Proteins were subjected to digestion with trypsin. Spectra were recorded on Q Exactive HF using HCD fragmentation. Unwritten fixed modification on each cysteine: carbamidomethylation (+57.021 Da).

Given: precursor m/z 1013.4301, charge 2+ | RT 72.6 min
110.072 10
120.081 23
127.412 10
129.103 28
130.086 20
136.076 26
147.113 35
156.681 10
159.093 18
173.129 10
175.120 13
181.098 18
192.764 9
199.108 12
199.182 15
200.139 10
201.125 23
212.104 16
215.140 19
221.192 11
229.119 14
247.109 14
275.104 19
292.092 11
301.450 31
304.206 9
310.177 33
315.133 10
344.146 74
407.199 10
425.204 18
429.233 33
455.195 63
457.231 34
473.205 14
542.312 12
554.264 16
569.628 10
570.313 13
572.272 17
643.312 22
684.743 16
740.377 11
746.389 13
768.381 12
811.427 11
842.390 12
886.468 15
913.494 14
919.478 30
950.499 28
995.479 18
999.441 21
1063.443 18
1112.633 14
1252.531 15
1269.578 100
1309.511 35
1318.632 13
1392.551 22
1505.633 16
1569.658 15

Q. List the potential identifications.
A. LDDILM(+15.99)DMGM(+15.99)TDAFDYK, 0.90

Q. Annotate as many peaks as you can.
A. 120.081 -> immonium F, 129.103 -> y1-H2O, 130.086 -> y1-NH3, 136.076 -> immonium Y, 147.113 -> y1, 201.125 -> a2, 229.119 -> b2, 310.177 -> y2, 344.146 -> b3, 425.204 -> y3, 429.233 -> a4, 457.231 -> b4, 554.264 -> y4-H2O, 570.313 -> b5, 572.272 -> y4, 643.312 -> y5, 768.381 -> b7-CH4SO, 999.441 -> y9-CH4SO, 1063.443 -> y9, 1309.511 -> y11, 1392.551 -> y12-CH4SO, 1505.633 -> y13-CH4SO

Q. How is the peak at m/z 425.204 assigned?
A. The m/z 425.204 peak is y3, meaning the last 3 residues (DYK), charge 1+.

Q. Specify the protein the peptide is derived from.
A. Serine (Or cysteine) proteinase inhibitor, clade A (Alpha-1 antiproteinase, antitrypsin), member 1, like precursor (serpina1l, A0A8N7V0N1), residues 339 to 355.

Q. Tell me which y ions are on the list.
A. y1, y2, y3, y4, y5, y9 and y11.